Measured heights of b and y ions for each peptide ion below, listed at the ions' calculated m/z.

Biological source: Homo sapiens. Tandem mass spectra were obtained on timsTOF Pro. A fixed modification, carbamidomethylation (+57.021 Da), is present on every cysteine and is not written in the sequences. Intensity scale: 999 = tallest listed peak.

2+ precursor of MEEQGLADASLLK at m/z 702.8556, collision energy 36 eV
261.090 999 b2
460.313 440 y4
518.192 234 b4
531.350 349 y5
646.377 526 y6
688.297 469 b6
717.414 645 y7
759.334 282 b7
830.498 406 y8
887.520 406 y9
1015.578 349 y10
1144.621 359 y11

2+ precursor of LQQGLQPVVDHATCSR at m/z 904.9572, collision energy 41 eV
370.208 668 b3
427.230 506 b4
523.229 535 y4
540.314 872 b5
594.266 563 y5
668.373 999 b6
731.325 725 y6
846.352 520 y7
864.494 317 b8
945.421 535 y8
963.562 443 b9
1044.489 676 y9
1078.589 162 b10
1141.542 711 y10
1269.600 788 y11
1439.706 506 y13

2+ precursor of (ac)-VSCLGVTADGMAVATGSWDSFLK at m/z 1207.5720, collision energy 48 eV
407.265 723 y3
609.324 723 y5
795.404 637 y6
882.436 95 y7
939.457 362 y8
1040.505 689 y9
1111.542 723 y10
1210.610 241 y11
1281.647 732 y12
1303.602 422 b13
1469.709 999 y14

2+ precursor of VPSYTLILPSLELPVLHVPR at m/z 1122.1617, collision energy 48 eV
371.240 812 y3
447.224 999 b4
548.271 479 b5
661.356 694 b6
774.440 479 b7
817.504 284 y7
887.524 687 b8
1059.631 395 y9
1259.747 583 y11
1356.800 472 y12
1469.884 153 y13
1582.968 146 y14
1696.052 458 y15

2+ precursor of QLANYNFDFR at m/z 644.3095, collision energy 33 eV
242.150 999 b2
322.187 660 y2
437.214 590 y3
584.283 596 y4
698.326 356 y5
704.336 362 b6
861.389 485 y6
975.432 421 y7
1046.469 625 y8

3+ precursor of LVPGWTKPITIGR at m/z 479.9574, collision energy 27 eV
213.160 360 b2
446.272 535 y4
536.319 753 y9 2+
559.356 306 y5
564.830 999 y10 2+
613.356 633 y11 2+
656.409 895 y6
784.504 611 y7
885.552 437 y8
1128.652 240 y10

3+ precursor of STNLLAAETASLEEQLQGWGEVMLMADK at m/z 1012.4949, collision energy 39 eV
333.177 478 y3
404.209 500 y7 2+
416.214 869 b4
464.217 861 y4
529.298 811 b5
577.301 536 y5
590.280 912 y10 2+
600.335 572 b6
671.372 65 b7
682.820 246 y12 2+
708.342 999 y6
800.415 376 b8
901.463 825 b9
932.434 652 y16 2+
936.453 659 y8
972.500 833 b10
993.474 442 y9
1032.492 912 y18 2+
1059.532 536 b11
1068.011 174 y19 2+
1179.554 579 y10
1183.056 413 y21 2+
1236.575 514 y11
1254.093 608 y23 2+
1364.634 203 y12

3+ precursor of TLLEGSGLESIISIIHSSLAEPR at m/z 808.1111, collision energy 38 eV
215.139 180 b2
272.172 206 y2
328.223 275 b3
401.214 286 y3
448.733 147 y8 2+
457.266 228 b4
472.251 80 y4
505.275 215 y9 2+
514.287 147 b5
561.817 19 y10 2+
585.336 238 y5
601.319 269 b6
605.333 249 y11 2+
658.341 267 b7
661.875 204 y12 2+
672.367 275 y6
718.417 180 y13 2+
759.400 301 y7
761.933 418 y14 2+
771.425 78 b8
826.454 460 y15 2+
882.996 175 y16 2+
896.458 648 y8
900.467 139 b9
911.507 290 y17 2+
955.023 247 y18 2+
976.041 132 b19 2+
983.534 999 y19 2+
987.499 184 b10
1009.543 238 y9
1011.560 225 b20 2+
1048.055 334 y20 2+
1076.081 184 b21 2+
1104.597 646 y21 2+
1122.627 180 y10
1124.607 128 b22 2+
1161.139 186 y22 2+
1209.659 273 y11
1322.743 193 y12
1435.827 41 y13
1522.859 19 y14
1651.901 82 y15

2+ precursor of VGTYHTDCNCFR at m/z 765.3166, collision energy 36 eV
558.267 825 b5
596.261 962 y4
659.315 559 b6
756.292 825 y5
871.319 541 y6
934.372 999 b8
972.366 183 y7
1109.425 660 y8

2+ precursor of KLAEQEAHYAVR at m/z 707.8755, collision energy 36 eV
345.224 999 y3
442.266 484 b4
508.288 401 y4
645.347 553 y5
699.367 620 b6
716.384 726 y6
845.426 583 y7
973.485 659 y8
1102.528 749 y9
1141.564 447 b10
1173.565 68 y10
1286.649 681 y11

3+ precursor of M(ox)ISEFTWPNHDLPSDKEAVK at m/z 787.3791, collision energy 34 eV
261.127 561 b2
477.201 343 b4
676.844 868 y12 2+
687.793 940 b11 2+
725.317 445 b6
725.370 591 y13 2+
776.415 737 y7
868.934 999 y15 2+
911.397 452 b7
942.468 787 y16 2+
986.552 401 y9
1006.989 700 y17 2+
1008.450 460 b8
1050.505 270 y18 2+
1238.638 372 y11

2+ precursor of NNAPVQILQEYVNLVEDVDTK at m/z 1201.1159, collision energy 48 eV
363.187 699 y3
577.283 271 y5
624.310 824 b6
706.325 999 y6
737.394 989 b7
805.394 582 y7
850.478 630 b8
918.478 757 y8
978.537 795 b9
1032.521 689 y9
1107.579 892 b10
1131.589 378 y10
1270.643 737 b11
1294.652 504 y11
1664.838 446 y14